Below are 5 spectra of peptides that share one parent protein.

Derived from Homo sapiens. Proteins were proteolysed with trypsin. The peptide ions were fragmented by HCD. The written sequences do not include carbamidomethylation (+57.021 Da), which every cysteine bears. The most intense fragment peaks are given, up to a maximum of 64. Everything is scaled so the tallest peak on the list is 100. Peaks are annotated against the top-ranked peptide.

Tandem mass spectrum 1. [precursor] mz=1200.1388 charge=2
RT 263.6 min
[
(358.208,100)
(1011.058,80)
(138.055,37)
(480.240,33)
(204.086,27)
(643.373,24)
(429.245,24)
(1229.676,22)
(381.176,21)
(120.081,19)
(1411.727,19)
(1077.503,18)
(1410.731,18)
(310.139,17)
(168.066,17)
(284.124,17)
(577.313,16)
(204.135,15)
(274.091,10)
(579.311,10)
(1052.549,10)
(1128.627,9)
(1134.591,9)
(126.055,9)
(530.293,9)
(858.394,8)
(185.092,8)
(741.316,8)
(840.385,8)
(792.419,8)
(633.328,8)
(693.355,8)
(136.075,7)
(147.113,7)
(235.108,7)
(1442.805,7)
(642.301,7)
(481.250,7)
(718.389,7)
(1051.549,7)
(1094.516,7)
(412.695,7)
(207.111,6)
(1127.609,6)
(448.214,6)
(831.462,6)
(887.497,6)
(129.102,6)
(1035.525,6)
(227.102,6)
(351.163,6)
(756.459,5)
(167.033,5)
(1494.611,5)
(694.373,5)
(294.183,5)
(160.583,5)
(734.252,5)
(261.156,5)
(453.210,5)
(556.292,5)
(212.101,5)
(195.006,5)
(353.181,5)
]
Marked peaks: [(147.113, "y1"), (204.135, "y2"), (261.156, "y3"), (358.208, "y4"), (429.245, "y5"), (530.293, "y6"), (643.373, "y7"), (756.459, "y8"), (887.497, "y9"), (1128.627, "y12"), (1229.676, "y13"), (1442.805, "y15"), (1011.058, "y21++"), (235.108, "b2"), (858.394, "b9"), (129.102, "y1-H2O"), (741.316, "b8-H2O"), (840.385, "b9-H2O"), (207.111, "a2"), (185.092, "internal SP"), (212.101, "internal PGG"), (284.124, "internal PDA"), (310.139, "internal PPD"), (381.176, "internal PPDA"), (579.311, "internal PPDAVV"), (120.081, "imm. F")]
Rank 1: SFGSPPDAVVNVTAAVMILTAPGGK
Est. probability: 99%

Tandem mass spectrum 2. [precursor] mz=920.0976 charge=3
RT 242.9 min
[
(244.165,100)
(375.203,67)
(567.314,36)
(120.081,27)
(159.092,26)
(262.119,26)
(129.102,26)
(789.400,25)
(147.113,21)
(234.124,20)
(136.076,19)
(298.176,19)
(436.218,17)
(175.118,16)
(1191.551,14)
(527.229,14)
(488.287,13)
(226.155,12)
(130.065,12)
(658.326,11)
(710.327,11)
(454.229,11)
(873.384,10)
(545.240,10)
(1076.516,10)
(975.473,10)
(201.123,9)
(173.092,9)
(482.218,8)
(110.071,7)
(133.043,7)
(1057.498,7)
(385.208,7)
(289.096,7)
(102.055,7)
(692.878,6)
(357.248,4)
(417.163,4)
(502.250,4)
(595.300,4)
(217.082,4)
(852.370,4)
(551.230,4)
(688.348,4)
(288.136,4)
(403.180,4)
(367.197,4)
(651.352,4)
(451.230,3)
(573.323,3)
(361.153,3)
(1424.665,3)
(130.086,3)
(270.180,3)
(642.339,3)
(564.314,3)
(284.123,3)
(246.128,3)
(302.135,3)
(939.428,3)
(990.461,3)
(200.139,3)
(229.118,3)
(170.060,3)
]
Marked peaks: [(147.113, "y1"), (244.165, "y2"), (357.248, "y3"), (573.323, "y5"), (688.348, "y6"), (789.400, "y7"), (975.473, "y8"), (1076.516, "y9"), (1191.551, "y10"), (710.327, "y12++"), (262.119, "b2"), (375.203, "b3"), (488.287, "b4"), (651.352, "b5"), (939.428, "b8"), (129.102, "y1-H2O"), (130.086, "y1-NH3"), (226.155, "y2-H2O"), (852.370, "y15-NH3++"), (234.124, "a2"), (173.092, "internal TA"), (201.123, "internal VT"), (217.082, "internal DT"), (229.118, "internal DL"), (284.123, "internal TAE-H2O"), (288.136, "internal TW"), (289.096, "internal GCA"), (302.135, "internal TAE"), (417.163, "internal TAED"), (102.055, "imm. E"), (120.081, "imm. F"), (133.043, "imm. C(cam)"), (136.076, "imm. Y"), (159.092, "imm. W")]
Rank 1: NFLIYGCAVTAEDLDTWTDDTIPK
Est. probability: 90%

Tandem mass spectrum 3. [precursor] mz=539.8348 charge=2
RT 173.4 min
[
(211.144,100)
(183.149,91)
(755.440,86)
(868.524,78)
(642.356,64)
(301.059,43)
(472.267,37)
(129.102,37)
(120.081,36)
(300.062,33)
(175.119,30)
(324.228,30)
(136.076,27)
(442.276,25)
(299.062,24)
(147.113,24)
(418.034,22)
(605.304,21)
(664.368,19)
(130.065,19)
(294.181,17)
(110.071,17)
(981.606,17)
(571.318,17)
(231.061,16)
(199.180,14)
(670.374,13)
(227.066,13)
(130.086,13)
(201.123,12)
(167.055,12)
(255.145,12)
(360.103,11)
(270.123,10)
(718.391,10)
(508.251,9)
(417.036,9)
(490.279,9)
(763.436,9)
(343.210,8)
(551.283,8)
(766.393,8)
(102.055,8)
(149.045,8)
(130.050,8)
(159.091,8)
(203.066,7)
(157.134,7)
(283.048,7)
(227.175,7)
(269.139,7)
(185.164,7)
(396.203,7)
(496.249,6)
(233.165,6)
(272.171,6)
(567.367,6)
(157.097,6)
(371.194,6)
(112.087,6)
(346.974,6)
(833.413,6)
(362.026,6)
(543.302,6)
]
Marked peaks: [(175.119, "y1"), (272.171, "y2"), (343.210, "y3"), (442.276, "y4"), (571.318, "y5"), (642.356, "y6"), (755.440, "y7"), (868.524, "y8"), (981.606, "y9"), (211.144, "b2"), (324.228, "b3"), (255.145, "y2-NH3"), (183.149, "a2"), (199.180, "internal LI-CO"), (227.175, "internal LI"), (371.194, "internal AEVA"), (102.055, "imm. E"), (112.087, "imm. R-NH3")]
Rank 1: PLILAEVAPR
Est. probability: 99%

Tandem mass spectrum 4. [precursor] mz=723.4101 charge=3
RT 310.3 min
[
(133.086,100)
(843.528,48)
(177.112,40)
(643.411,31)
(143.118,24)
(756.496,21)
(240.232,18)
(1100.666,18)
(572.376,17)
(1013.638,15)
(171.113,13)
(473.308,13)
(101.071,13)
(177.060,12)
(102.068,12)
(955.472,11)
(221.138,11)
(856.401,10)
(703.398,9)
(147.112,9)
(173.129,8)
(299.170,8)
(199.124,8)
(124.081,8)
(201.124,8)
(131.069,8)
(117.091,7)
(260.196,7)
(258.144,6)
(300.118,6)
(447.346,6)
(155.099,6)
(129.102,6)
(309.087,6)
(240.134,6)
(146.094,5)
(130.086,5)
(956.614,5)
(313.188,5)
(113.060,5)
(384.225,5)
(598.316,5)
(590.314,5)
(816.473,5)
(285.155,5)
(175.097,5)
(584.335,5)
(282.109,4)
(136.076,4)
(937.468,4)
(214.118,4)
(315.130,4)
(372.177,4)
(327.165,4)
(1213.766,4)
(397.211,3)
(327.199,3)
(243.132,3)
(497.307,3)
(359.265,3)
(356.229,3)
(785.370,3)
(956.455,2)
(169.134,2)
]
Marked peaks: [(147.112, "y1"), (260.196, "y2"), (359.265, "y3"), (473.308, "y4"), (572.376, "y5"), (643.411, "y6"), (756.496, "y7"), (843.528, "y8"), (956.614, "y9"), (1013.638, "y10"), (1100.666, "y11"), (171.113, "b2"), (299.170, "b3"), (598.316, "b6"), (856.401, "b8"), (955.472, "b9"), (129.102, "y1-H2O"), (130.086, "y1-NH3"), (937.468, "b9-H2O"), (143.118, "a2"), (173.129, "internal LS-CO"), (201.124, "internal LS"), (214.118, "internal VN"), (240.134, "internal LSG-H2O"), (243.132, "internal EI"), (258.144, "internal LSG"), (285.155, "internal AVN"), (313.188, "internal VNV"), (315.130, "internal QGE"), (372.177, "internal EIE"), (384.225, "internal AVNV"), (101.071, "imm. Q")]
Rank 1: GLQGEIEEVLSGISLAVNVLK
Est. probability: 99%

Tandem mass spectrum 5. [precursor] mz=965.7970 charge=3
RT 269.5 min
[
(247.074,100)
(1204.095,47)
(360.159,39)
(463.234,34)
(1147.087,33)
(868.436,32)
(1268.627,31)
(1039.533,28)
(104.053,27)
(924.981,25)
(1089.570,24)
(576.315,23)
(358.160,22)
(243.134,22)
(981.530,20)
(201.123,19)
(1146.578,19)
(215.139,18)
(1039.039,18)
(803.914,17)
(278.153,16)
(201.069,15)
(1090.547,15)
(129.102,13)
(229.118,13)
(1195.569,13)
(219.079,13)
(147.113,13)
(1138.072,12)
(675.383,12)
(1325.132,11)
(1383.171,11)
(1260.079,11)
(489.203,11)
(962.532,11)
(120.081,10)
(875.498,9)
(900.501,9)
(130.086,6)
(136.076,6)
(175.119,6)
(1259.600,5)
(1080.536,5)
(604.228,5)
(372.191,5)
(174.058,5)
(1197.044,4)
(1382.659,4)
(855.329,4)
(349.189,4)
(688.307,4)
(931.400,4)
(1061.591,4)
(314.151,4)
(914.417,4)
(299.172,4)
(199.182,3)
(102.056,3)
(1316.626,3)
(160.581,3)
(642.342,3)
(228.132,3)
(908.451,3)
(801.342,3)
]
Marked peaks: [(147.113, "y1"), (278.153, "y2"), (349.189, "y3"), (463.234, "y4"), (576.315, "y5"), (675.383, "y6"), (875.498, "y8"), (962.532, "y9"), (1061.591, "y10"), (803.914, "y14++"), (868.436, "y15++"), (924.981, "y16++"), (981.530, "y17++"), (1039.039, "y18++"), (1089.570, "y19++"), (1146.578, "y20++"), (1204.095, "y21++"), (1268.627, "y22++"), (1382.659, "y24++"), (247.074, "b2"), (360.159, "b3"), (489.203, "b4"), (604.228, "b5"), (129.102, "y1-H2O"), (130.086, "y1-NH3"), (1080.536, "y19-H2O++"), (1138.072, "y20-NH3++"), (1195.569, "y21-NH3++"), (1259.600, "y22-H2O++"), (1260.079, "y22-NH3++"), (1316.626, "y23-NH3++"), (219.079, "a2"), (201.123, "internal SL"), (215.139, "internal LE-CO"), (229.118, "internal DL"), (243.134, "internal LE"), (299.172, "internal INA"), (358.160, "internal DLE"), (102.056, "imm. E"), (104.053, "imm. M"), (1039.533, "y18++ 13C"), (1147.087, "y20++ 13C"), (1383.171, "y24++ 13C")]
Rank 1: MDLEDNTDLIEMREEVSSLVINAMK
Est. probability: 99%

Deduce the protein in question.
Dynein axonemal heavy chain 17 (DNAH17, Q9UFH2).